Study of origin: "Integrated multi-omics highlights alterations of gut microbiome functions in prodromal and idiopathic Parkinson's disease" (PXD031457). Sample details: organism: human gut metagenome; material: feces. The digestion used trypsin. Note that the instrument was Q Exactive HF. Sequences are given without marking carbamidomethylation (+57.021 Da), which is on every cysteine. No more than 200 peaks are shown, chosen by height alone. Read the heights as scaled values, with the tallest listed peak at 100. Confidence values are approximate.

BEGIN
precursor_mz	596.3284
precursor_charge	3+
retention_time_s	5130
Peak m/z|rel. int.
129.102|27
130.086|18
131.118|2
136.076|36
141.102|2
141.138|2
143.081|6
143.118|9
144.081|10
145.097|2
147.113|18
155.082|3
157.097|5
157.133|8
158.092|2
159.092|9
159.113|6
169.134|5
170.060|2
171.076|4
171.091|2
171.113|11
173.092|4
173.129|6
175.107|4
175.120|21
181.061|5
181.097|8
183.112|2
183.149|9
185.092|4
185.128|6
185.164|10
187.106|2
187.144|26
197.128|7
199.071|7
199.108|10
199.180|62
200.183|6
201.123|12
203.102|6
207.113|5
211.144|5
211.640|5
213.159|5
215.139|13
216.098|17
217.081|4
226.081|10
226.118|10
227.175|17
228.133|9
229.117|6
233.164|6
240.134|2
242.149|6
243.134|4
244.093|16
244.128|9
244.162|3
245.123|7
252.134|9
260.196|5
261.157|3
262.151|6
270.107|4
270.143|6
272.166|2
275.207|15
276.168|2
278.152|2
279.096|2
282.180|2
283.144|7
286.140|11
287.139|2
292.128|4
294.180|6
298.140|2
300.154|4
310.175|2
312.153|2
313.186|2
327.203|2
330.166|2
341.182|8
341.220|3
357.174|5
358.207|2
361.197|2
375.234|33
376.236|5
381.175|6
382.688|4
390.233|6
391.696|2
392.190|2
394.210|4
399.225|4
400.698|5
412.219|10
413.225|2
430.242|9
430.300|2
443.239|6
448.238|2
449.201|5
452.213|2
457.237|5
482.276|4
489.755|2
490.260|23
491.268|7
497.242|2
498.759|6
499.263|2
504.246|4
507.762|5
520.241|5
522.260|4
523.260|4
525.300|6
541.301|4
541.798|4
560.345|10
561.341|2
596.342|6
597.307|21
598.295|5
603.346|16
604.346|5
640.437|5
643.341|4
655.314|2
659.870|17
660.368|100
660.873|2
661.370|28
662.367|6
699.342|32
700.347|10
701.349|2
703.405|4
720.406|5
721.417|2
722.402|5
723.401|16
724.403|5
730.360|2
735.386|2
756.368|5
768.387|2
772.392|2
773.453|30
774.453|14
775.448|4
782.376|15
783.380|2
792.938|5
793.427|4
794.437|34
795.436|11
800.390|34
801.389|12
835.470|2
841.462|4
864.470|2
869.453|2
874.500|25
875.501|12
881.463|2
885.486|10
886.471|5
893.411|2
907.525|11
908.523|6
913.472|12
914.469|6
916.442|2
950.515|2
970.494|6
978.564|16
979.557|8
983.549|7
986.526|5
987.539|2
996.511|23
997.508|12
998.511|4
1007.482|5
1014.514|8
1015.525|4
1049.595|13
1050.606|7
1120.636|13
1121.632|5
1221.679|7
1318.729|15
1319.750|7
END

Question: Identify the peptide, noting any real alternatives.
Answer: TTARPGDTLTLGLDLSR
ID confidence: 99%
Close rivals: none

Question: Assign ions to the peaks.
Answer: y1-NH3 (158.09); a2 (175.11); y1 (175.12); b2-H2O (185.09); b2 (203.10); b4-NH3 2+ (207.11); y2-NH3 (245.12); y2 (262.15); PGD internal (270.11); GLD internal (286.14); DTL-H2O internal (312.15); DTL internal (330.17); y3-NH3 (358.21); y3 (375.23); y3 isotope (376.24); b8-H2O 2+ (391.70); LGLD internal (399.23); b8 2+ (400.70); b4 (430.24); b9-H2O 2+ (448.24); b9 2+ (457.24); y4 (490.26); y4 isotope (491.27); b10-H2O 2+ (498.76); b10-H2O 2+ isotope (499.26); b10 2+ (507.76); y5 (603.35); y5 isotope (604.35); y6-NH3 (643.34); y6 (660.37); y6 isotope (661.37); y6 2nd isotope (662.37); b7 (699.34); b7 isotope (700.35); b7 2nd isotope (701.35); a8 (772.39); y7 (773.45); y7 isotope (774.45); b8-H2O (782.38); b8-H2O isotope (783.38); y15 2+ (792.94); b8 (800.39); b8 isotope (801.39); y8 (874.50); y8 isotope (875.50); b9 (913.47); b9 isotope (914.47); a10 (986.53); b10-H2O (996.51); b10-H2O isotope (997.51); b10-H2O 2nd isotope (998.51); b10 (1014.51); b10 isotope (1015.53)